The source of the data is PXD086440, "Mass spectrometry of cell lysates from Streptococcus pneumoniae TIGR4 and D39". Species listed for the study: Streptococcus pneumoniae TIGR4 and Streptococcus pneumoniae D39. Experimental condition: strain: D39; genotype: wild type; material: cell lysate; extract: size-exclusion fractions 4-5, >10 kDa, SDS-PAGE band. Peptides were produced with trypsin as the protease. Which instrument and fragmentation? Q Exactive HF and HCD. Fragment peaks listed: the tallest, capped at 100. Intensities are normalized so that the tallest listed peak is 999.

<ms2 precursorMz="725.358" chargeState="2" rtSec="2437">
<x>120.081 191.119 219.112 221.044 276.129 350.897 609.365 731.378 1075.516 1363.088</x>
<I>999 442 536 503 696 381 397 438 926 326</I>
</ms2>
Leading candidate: FAGVGATDRENNAK (90%)
Formula: C60H96N20O22
Theoretical neutral mass: 1448.7008 Da
Cleavages seen: 4 of 13
Protein match: dITP/XTP pyrophosphatase (SP_1880, P64310)
Location: 86-99
Taxon: Streptococcus pneumoniae
Matched peaks: 120.081 [imm(F)], 191.119 [a2], 219.112 [b2], 276.129 [b3], 731.378 [y6], 1075.516 [y10]